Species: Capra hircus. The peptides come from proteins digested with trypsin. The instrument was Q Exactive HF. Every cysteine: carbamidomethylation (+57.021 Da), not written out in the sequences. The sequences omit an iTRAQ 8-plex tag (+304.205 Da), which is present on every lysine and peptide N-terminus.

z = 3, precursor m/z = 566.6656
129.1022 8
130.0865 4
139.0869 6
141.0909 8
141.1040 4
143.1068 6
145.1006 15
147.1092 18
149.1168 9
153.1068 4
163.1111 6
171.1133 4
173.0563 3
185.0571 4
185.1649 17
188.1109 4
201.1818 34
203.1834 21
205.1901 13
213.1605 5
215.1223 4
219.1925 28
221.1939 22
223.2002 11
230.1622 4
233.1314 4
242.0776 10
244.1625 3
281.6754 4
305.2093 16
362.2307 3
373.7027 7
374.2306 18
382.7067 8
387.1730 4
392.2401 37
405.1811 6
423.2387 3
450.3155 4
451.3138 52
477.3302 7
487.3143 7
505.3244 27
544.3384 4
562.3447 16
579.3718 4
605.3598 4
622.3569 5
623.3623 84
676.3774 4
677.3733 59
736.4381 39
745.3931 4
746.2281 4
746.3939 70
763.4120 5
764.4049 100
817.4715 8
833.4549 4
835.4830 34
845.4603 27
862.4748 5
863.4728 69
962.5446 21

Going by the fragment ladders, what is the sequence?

The precursor at m/z 566.6656, charge 3+, has a neutral mass of 1696.975 Da.

y ladder (C-terminus first), start = water + proton (19.018):
y1 451.3138: +432.2960 = K(+304.21)
y3 623.3623: +172.0485 = a gap that may be D + G (this step gives no order)
y4 736.4381: +113.0758 = L/I
MH+ exceeds the last y ion by 961.54, corresponding to unidentified residues

The b series goes from the N-terminus, and its starting value is a proton (1.007):
b1 392.2401: +391.2328 = S with the terminal +304.21
b2 505.3244: +113.0843 = L/I
b3 562.3447: +57.0203 = G
b4 677.3733: +115.0286 = D
b5 764.4049: +87.0316 = S
b6 863.4728: +99.0679 = V
b7 962.5446: +99.0718 = V

Sequence with mass gaps: SLGDSVVL[172.0485 Da]K. L = Leu or Ile.

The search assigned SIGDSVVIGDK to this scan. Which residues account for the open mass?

172.0485 = GD (calculated 172.048)
Peptide mass: 1696.982 Da (calculated).

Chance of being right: 99%
Peak labels: 451.3138 (y1), 623.3623 (y3), 736.4381 (y4), 392.2401 (b1), 505.3244 (b2), 562.3447 (b3), 677.3733 (b4), 764.4049 (b5), 863.4728 (b6), 962.5446 (b7), 605.3598 (y3-H2O), 487.3143 (b2-H2O), 544.3384 (b3-H2O), 746.3939 (b5-H2O), 845.4603 (b6-H2O), 477.3302 (a2), 171.1133 (internal-IG), 173.0563 (internal-GD), 305.2093 (intact tag)